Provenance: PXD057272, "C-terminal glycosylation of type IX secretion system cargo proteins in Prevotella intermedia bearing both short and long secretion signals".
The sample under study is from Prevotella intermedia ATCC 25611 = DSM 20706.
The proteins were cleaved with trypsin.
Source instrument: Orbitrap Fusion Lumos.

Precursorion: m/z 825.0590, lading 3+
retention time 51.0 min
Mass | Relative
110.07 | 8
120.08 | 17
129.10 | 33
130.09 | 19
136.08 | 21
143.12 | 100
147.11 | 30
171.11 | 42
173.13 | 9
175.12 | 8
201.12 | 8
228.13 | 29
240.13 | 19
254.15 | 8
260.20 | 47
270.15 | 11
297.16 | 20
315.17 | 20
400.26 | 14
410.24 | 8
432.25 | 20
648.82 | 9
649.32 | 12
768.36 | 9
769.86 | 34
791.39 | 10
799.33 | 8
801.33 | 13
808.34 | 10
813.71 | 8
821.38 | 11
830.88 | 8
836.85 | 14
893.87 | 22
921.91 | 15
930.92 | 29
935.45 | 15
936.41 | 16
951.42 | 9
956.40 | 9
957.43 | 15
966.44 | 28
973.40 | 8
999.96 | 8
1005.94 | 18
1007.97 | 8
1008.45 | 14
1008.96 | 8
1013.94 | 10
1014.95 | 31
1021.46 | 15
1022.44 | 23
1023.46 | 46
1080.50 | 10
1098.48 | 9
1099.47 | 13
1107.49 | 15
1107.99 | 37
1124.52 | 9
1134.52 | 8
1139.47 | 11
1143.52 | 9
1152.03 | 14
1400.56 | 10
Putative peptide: GIGSINAGGSPLYVVDGSPFDGDIK, carrying a potassium ion in place of a proton (+37.956 Da) at an undetermined site, probability 40%
Precursor neutral mass: 2472.155 Da
Explained peaks: 147.11 [y1], 260.20 [y2], 432.25 [y4], 791.39 [y7], 935.45 [y9], 930.92 [y18(2+)], 966.44 [y19(2+)], 1023.46 [y20(2+)], 1152.03 [y23(2+)], 768.36 [y23(3+)], 171.11 [b2], 228.13 [b3], 315.17 [b4], 129.10 [y1-18], 130.09 [y1-17], 821.38 [y15-18(2+)], 921.91 [y18-18(2+)], 957.43 [y19-18(2+)], 1014.95 [y20-17(2+)], 1143.52 [y23-17(2+)], 297.16 [b4-18], 410.24 [b5-18], 143.12 [a2], 173.13 [int(SI-28)], 201.12 [int(SI)], 120.08 [imm. F], 136.08 [imm. Y]